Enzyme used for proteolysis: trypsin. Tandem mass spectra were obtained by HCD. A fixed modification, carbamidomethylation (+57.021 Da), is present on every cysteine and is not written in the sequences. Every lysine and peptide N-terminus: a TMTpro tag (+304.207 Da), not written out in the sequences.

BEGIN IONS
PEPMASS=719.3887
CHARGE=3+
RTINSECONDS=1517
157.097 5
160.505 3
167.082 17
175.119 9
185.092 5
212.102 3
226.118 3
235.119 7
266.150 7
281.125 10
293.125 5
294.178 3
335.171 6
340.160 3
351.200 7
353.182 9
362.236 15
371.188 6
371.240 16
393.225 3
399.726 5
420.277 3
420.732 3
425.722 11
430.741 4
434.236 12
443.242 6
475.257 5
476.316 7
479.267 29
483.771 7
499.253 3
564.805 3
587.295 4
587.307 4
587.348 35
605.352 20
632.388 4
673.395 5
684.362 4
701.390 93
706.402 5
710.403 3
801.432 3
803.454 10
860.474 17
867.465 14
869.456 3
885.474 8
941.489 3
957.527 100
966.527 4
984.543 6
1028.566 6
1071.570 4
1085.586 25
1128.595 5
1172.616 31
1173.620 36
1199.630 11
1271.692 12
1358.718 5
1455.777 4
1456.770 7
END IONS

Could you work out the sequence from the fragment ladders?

The precursor's neutral mass is 2155.144 Da, given m/z 719.3887 and charge 3+.

y series, read from the C-terminus, starting from water plus a proton (19.018):
y1 175.119: +156.101 = R
y3 371.240: +196.121 = a gap (could be P + V, in either order)
y5 605.352: +234.112 = a gap (could be A + Y, or F + S, or H + P, in either order)
y6 706.402: +101.050 = T
y7 803.454: +97.052 = P
y8 860.474: +57.020 = G
y9 957.527: +97.053 = P
y10 1028.566: +71.039 = A
y11 1085.586: +57.020 = G
y12 1172.616: +87.030 = S
y13 1271.692: +99.076 = V
y14 1358.718: +87.026 = S
y15 1455.777: +97.059 = P
From the last y ion up to MH+: 700.37 = a stretch that the mass alone does not identify

b series, reading in from the N-terminus, initial value a proton (1.007):
b1 362.236: +361.229 = G with the terminal +304.21
b3 587.348: +225.112 = a gap (could be P + Q, in either order)
b4 701.390: +114.042 = N
b6 885.474: +184.084 = a gap (could be P + S, in either order)
b7 984.543: +99.069 = V
b8 1071.570: +87.027 = S
b9 1128.595: +57.025 = G
b10 1199.630: +71.035 = A

These singly charged ions give only part of the sequence: G<gap 225.112>NPSVSGAPGPT<gap 234.112><gap 196.121>R.

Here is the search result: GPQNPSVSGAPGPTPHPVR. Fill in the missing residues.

225.112 Da is PQ, whose residues add up to 225.111.
234.112 Da is PH, whose residues add up to 234.112.
196.121 Da is PV, whose residues add up to 196.121.
Its calculated mass is 2155.146 Da, and the precursor gives 2155.144.

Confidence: confident
Peak labels: 175.119 y1 | 371.240 y3 | 605.352 y5 | 706.402 y6 | 803.454 y7 | 860.474 y8 | 430.741 y8 2+ | 957.527 y9 | 479.267 y9 2+ | 1028.566 y10 | 1085.586 y11 | 1172.616 y12 | 1271.692 y13 | 1358.718 y14 | 1455.777 y15 | 362.236 b1 | 587.348 b3 | 701.390 b4 | 885.474 b6 | 984.543 b7 | 1071.570 b8 | 1128.595 b9 | 1199.630 b10 | 393.225 y7-H2O 2+ | 684.362 b4-NH3 | 867.465 b6-H2O | 966.527 b7-H2O | 673.395 a4 | 157.097 int(PS-CO) | 167.082 int(PS-H2O) | 185.092 int(PS) | 212.102 int(NP) | 226.118 int(PQ) | 235.119 int(PH) | 340.160 int(PQN) | 353.182 int(PGPT) | 499.253 int(PSVSGA) | 587.295 int(PGPTPH) | 1173.620 y12 13C